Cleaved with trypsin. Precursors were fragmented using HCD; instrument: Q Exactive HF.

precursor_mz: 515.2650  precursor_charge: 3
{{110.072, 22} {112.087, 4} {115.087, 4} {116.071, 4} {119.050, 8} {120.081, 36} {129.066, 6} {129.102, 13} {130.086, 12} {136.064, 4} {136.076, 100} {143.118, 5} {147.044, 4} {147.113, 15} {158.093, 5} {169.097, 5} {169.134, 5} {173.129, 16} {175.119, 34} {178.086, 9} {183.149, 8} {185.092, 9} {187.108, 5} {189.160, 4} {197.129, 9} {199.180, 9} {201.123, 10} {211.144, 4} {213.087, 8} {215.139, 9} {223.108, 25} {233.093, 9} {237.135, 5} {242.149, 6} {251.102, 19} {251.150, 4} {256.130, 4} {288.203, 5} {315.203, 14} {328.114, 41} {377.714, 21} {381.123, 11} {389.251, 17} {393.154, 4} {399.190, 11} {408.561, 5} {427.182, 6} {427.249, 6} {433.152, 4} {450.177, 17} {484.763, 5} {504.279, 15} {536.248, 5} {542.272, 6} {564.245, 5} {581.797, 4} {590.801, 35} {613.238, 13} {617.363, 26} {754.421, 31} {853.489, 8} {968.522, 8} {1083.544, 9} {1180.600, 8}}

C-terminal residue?
Residue: arginine (R).

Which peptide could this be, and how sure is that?
1. YSIPDDVHLDTIR 0.99

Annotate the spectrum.
110.072 → immonium H
112.087 → immonium R-NH3
136.076 → immonium Y
158.093 → y1-NH3
173.129 → int SI-CO
175.119 → y1
183.149 → int IP-CO
185.092 → int PD-CO
197.129 → int TI-H2O
201.123 → int SI
211.144 → int IP
213.087 → int PD
215.139 → int TI
223.108 → a2
233.093 → b2-H2O
237.135 → int VH
251.102 → b2
251.150 → int HL
288.203 → y2
328.114 → int PDD
377.714 → y6++
389.251 → y3
427.182 → int PDDV
427.249 → y7++
484.763 → y8++
504.279 → y4
542.272 → y9++
564.245 → int PDDVH
581.797 → y10-H2O++
590.801 → y10++
617.363 → y5
754.421 → y6
853.489 → y7
968.522 → y8
1083.544 → y9
1180.600 → y10

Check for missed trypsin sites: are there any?
No missed sites.

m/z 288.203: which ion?
That's y2 at m/z 288.203, in other words the last 2 residues (IR), charge 1+.

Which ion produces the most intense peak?
The peak at m/z 136.076 is assigned to immonium Y, which represents the immonium ion of tyrosine.

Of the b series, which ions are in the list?
b2.